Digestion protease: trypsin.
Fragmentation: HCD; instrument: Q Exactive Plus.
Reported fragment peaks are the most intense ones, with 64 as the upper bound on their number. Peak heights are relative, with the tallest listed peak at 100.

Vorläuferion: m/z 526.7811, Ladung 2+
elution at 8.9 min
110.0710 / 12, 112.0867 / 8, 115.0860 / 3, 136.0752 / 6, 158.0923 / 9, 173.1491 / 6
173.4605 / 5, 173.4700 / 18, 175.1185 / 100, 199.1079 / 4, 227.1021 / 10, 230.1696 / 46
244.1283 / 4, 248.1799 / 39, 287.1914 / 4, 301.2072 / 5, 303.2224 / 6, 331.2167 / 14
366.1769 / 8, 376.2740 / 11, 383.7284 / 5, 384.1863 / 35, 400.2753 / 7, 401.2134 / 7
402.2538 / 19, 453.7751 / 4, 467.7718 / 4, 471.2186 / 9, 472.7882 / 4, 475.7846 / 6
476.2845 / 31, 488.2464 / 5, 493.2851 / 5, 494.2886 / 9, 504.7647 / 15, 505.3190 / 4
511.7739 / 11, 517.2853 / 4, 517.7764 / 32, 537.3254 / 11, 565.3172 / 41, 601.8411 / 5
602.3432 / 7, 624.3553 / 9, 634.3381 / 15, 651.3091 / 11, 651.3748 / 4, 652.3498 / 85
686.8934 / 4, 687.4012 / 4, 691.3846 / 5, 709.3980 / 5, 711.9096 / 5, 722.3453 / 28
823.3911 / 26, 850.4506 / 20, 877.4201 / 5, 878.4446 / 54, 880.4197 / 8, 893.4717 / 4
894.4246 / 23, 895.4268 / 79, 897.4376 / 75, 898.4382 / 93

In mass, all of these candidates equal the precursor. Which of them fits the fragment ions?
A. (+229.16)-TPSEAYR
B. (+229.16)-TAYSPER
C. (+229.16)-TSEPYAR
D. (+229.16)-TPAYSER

Answer B: (+229.16)-TAYSPER. Count of matched b and y ions: 4 for A, 10 for B, 4 for C and 4 for D.

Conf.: confident
Identified fragments: 112.0867 [immonium R-NH3], 136.0752 [immonium Y], 158.0923 [y1-NH3], 175.1185 [y1], 199.1079 [int. PE-CO], 227.1021 [int. PE], 230.1696 [whole tag], 303.2224 [a1], 331.2167 [b1], 384.1863 [y3-NH3], 401.2134 [y3], 402.2538 [b2], 471.2186 [y4-NH3], 488.2464 [y4], 517.7764 [precursor-H2O²⁺], 537.3254 [a3], 565.3172 [b3], 624.3553 [a4], 634.3381 [b4-H2O], 651.3091 [y5], 652.3498 [b4], 722.3453 [y6], 850.4506 [a6], 878.4446 [b6]